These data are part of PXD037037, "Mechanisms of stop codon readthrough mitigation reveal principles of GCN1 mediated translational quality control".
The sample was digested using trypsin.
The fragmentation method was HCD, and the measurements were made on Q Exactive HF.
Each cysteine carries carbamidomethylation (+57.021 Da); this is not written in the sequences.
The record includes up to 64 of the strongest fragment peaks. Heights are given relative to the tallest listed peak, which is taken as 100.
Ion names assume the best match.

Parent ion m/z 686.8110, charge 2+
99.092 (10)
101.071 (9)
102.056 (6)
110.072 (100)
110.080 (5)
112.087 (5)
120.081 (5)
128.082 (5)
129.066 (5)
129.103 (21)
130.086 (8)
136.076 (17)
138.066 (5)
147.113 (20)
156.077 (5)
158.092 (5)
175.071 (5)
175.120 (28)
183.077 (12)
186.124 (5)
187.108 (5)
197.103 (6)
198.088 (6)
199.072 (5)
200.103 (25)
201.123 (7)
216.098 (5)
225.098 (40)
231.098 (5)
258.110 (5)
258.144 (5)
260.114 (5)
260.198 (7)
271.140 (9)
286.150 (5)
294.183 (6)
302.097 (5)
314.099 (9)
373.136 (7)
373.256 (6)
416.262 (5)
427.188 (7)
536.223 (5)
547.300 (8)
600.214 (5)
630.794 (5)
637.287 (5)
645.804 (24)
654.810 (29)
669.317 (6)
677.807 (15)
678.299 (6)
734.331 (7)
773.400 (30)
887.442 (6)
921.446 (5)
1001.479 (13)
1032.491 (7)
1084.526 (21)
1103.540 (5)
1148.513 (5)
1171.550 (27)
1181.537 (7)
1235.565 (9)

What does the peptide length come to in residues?
Length: 11 residues.

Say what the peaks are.
175.12 is y1, 416.26 is y3, 547.30 is y4, 773.40 is y6, 887.44 is y7, 1001.48 is y8, 1148.51 is y9, 1235.57 is y10, 225.10 is b2, 600.21 is b5, 158.09 is y1-NH3, 286.15 is y2-NH3, 1084.53 is y9-CH4SO, 1171.55 is y10-CH4SO, 536.22 is b5-CH4SO, 197.10 is a2, 654.81 is parent-CH4SO++, 677.81 is parent-H2O++, 678.30 is parent-NH3++, 101.07 is immonium Q, 102.06 is immonium E, 110.07 is immonium H, 112.09 is immonium R-NH3

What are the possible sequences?
HSM(ox)NNPEMLQR
Confidence: very strong
Runners-up: nothing close